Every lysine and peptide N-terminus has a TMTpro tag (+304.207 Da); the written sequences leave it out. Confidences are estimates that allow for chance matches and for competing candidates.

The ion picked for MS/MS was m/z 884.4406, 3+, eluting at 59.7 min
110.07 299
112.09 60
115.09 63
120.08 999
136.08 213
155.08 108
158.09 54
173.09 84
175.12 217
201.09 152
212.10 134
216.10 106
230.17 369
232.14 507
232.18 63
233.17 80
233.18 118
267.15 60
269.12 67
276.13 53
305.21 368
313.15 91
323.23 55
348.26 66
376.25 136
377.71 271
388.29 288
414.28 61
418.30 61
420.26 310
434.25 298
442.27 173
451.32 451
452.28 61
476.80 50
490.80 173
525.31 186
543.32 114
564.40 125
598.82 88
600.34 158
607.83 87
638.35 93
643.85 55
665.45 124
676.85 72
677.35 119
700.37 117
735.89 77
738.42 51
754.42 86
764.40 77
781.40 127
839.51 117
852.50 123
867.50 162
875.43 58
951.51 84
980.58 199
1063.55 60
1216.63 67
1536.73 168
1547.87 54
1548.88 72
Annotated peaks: imm H = 110.07, imm F = 120.08, GPG internal = 212.10, GPN internal = 269.12, tag ion = 305.21, PNT internal = 313.15, b5++ = 377.71, a1 = 414.28, b6++ = 434.25, b1 = 442.27, b7++ = 490.80, b2-H2O = 525.31, b2 = 543.32, b9-H2O++ = 598.82, b3 = 600.34, b9++ = 607.83, b11++ = 700.37, b12++ = 735.89, b5 = 754.42, b13++ = 764.40, a6 = 839.51, b6 = 867.50, b7 = 980.58
Ranking:
  HTGPGILSM(ox)ANAGPNTNGSQFFI	90%
PTMs: oxidation on M9 | Elemental formula: C110[13C]7H180N30[15N]2O36S | Precursor mass error: -5.1 ppm | Intensity explained: 46% | Cleavages seen: 10 of 22 | Source protein: Peptidyl-prolyl cis-trans isomerase A (PPIA, P62937) | Peptide ends: one end was not made by the enzyme | Stretches of unproven order: P4-G5, S8-M9, A10-N11, P14-I23

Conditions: The sample is from Homo sapiens. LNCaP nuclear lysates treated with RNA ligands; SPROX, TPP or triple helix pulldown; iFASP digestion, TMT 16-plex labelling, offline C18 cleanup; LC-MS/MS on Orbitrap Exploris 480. Sample details: strain: LNCaP; material: nuclear lysate. Protein cleavage by trypsin. Precursors were fragmented using HCD; instrument: Orbitrap Exploris 480.